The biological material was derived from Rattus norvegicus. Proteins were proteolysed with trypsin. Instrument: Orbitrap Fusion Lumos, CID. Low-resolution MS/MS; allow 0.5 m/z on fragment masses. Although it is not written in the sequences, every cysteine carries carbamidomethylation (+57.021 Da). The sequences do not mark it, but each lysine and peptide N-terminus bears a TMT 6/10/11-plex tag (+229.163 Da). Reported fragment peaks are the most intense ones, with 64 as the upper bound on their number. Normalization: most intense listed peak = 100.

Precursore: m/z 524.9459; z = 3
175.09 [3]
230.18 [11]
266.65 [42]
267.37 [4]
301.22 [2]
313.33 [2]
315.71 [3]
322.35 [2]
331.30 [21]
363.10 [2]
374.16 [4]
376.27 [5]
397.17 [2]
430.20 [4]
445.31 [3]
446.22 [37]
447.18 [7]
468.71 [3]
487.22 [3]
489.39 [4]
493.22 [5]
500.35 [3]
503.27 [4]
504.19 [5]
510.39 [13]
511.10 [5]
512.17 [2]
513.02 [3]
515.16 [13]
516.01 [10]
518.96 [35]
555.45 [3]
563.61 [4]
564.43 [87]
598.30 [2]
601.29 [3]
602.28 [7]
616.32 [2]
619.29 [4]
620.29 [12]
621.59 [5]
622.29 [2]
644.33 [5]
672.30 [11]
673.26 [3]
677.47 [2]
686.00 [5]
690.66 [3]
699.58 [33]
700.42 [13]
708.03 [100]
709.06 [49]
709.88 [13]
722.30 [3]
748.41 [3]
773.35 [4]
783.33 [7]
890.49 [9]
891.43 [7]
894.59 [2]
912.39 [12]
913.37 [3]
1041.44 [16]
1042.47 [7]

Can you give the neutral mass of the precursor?
Mass (neutral) 1571.816 Da, computed as (m/z − 1.00728) × 3.

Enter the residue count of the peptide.
9 residues long.

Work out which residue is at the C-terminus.
That is arginine (R).

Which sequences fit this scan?
TDSSYEEKR
Chance of being right: 99%

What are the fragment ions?
  175.09 y1
  266.65 y2 2+
  331.30 y3 2+ or b1
  446.22 b2
  447.18 b2 13C
  515.16 b3-H2O
  518.96 p-H2O 3+
  564.43 y7 2+
  602.28 b4-H2O
  620.29 b4
  644.33 y3-NH3
  699.58 b8 2+
  783.33 b5
  912.39 b6
  913.37 b6 13C
  1041.44 b7
  1042.47 b7 13C

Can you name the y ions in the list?
y1, y2 and y7.